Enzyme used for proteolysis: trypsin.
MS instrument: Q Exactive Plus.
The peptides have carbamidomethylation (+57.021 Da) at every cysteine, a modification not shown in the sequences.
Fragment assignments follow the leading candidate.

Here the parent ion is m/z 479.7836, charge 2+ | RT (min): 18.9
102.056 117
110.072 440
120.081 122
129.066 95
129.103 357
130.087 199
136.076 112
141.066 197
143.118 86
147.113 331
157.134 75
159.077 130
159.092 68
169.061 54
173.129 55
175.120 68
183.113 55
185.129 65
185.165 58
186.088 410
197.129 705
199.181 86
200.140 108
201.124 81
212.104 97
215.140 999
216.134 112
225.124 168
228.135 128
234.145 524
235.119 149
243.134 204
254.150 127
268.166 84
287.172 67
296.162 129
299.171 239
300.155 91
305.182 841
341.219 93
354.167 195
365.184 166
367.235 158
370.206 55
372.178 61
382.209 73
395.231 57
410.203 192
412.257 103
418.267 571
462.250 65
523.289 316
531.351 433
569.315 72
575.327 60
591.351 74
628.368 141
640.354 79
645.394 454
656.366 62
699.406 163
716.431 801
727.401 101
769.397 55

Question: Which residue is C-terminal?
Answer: K (lysine).

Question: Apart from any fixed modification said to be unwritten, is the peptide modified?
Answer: No reportable modification.

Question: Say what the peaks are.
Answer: {"102.056": "a1", "129.103": "y1-H2O", "130.087": "y1-NH3", "141.066": "int. AS-H2O", "147.113": "y1", "157.134": "int. LA-CO", "159.077": "int. AS", "185.129": "int. LA", "186.088": "int. AN", "200.140": "int. NL-CO", "201.124": "y4-NH3(2+)", "215.140": "a2", "216.134": "y2-H2O", "225.124": "b2-H2O", "228.135": "int. NL", "234.145": "y2", "243.134": "b2", "287.172": "y3-H2O", "296.162": "b3-H2O", "299.171": "int. LAN", "305.182": "y3", "341.219": "int. NLL", "410.203": "b4-H2O", "412.257": "int. LANL", "418.267": "y4", "523.289": "b5-H2O", "531.351": "y5", "628.368": "y6-NH3", "645.394": "y6", "699.406": "y7-NH3", "716.431": "y7"}

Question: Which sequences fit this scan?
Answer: ELANLLASK
Match confidence: 99%

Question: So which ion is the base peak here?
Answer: You are looking at a2 at m/z 215.140, which corresponds to the first 2 residues (EL), charge 1+, minus CO.

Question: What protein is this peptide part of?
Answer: 26S proteasome regulatory subunit RPN2, putative (PF3D7_1466300, Q8IKH3), residues 69 to 77.

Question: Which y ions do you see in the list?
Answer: y1, y2, y3, y4, y5, y6 and y7.